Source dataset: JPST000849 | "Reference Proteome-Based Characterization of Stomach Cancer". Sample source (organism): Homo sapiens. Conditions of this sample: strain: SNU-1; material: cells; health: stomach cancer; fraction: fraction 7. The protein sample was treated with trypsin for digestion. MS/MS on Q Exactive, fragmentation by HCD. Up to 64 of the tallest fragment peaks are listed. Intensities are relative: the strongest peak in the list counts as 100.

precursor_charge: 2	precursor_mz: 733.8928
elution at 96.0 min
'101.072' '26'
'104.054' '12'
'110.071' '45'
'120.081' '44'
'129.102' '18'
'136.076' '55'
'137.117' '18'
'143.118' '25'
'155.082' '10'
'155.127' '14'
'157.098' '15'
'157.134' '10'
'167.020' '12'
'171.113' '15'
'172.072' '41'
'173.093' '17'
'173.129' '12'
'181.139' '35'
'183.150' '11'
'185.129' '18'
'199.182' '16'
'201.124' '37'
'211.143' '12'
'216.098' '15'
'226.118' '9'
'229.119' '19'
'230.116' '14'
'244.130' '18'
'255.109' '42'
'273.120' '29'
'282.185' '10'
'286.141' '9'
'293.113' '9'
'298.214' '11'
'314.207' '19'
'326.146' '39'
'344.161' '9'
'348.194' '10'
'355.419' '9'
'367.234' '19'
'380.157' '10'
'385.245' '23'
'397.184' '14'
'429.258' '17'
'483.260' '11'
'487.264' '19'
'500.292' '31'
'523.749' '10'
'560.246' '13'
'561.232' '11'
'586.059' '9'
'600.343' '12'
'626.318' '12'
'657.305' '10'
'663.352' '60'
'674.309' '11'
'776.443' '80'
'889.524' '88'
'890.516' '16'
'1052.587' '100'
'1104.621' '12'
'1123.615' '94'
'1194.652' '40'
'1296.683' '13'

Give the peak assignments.
y1 at 181.14 | y2 at 282.19 | y3 at 429.26 | y4 at 500.29 | y5 at 663.35 | y6 at 776.44 | y7 at 889.52 | y8 at 1052.59 | y9 at 1123.62 | y10 at 1194.65 | b2 at 172.07 | b3 at 273.12 | b4 at 344.16 | y4-17 at 483.26 | b3-18 at 255.11 | b4-18 at 326.15 | b5-18 at 397.18 | b6-18 at 560.25 | b6-17 at 561.23 | b7-17 at 674.31 | internal TA-18 at 155.08 | internal TA at 173.09 | internal NT at 216.10 | internal TAA-18 at 226.12 | internal TAA at 244.13 | internal AYL at 348.19 | immonium F at 120.08 | immonium Y at 136.08

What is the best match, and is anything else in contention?
GNTAAYLLYAFTR(+6.02)
Confidence in the match: 0.99

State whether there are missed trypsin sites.
No missed sites.